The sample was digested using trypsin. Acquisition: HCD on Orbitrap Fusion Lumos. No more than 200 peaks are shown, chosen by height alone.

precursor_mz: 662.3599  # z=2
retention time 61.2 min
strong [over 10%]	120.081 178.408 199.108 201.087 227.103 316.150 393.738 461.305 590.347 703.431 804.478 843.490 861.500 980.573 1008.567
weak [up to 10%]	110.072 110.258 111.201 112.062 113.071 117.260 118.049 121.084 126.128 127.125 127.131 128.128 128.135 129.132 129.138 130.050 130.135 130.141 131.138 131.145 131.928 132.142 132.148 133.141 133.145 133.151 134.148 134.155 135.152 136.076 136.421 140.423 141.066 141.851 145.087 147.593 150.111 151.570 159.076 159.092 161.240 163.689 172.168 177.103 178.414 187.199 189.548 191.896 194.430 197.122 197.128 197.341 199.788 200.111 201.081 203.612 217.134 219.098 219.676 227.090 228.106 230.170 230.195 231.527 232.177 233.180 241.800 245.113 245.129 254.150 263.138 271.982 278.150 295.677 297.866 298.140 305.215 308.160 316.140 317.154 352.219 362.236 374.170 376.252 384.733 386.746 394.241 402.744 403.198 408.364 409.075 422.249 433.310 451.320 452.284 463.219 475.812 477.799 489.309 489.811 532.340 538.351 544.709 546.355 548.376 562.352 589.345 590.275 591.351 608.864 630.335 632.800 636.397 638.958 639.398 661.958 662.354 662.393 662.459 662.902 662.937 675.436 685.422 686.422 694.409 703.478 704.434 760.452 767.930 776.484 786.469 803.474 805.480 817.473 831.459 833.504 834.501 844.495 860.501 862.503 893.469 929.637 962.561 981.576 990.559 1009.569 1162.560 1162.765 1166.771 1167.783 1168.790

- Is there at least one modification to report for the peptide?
  Yes - a TMTpro tag on the N-terminus.

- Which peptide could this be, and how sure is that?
  (tmtpro)-GVEITGFPEA - 99%

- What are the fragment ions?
  219.098: y2
316.150: y3
463.219: y4
362.236: b1
461.305: b2
590.347: b3
703.431: b4
804.478: b5
861.500: b6
1008.567: b7
201.087: y2-H2O
298.140: y3-H2O
685.422: b4-H2O
786.469: b5-H2O
843.490: b6-H2O
990.559: b7-H2O
433.310: a2
562.352: a3
675.436: a4
776.484: a5
833.504: a6
980.573: a7
141.066: internal TG-H2O
159.076: internal TG
199.108: internal PE-CO
217.134: internal FP-CO
227.103: internal PE
245.129: internal FP
374.170: internal FPE
403.198: internal TGFP
120.081: imm F
305.215: whole tag
126.128: tag reporter
127.125: tag reporter
127.131: tag reporter
128.128: tag reporter
128.135: tag reporter
129.132: tag reporter
129.138: tag reporter
130.135: tag reporter
130.141: tag reporter
131.138: tag reporter
131.145: tag reporter
132.142: tag reporter
132.148: tag reporter
133.141: tag reporter
133.145: tag reporter
133.151: tag reporter
134.148: tag reporter
134.155: tag reporter
135.152: tag reporter
121.084: imm F+i
200.111: internal PE-CO+i
228.106: internal PE+i
317.154: y3+i
591.351: b3+i
686.422: b4-H2O+i
704.434: b4+i
805.480: b5+i
834.501: a6+i
844.495: b6-H2O+i
862.503: b6+i
981.576: a7+i
1009.569: b7+i

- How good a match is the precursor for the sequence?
  The computed m/z is 662.3594; the error is therefore +0.7 ppm.

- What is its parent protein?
  Trifunctional purine biosynthetic protein adenosine-3 (GART, P22102), residues 351 to 360.

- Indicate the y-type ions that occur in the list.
  y2, y3 and y4.

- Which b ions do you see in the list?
  b1, b2, b3, b4, b5, b6 and b7.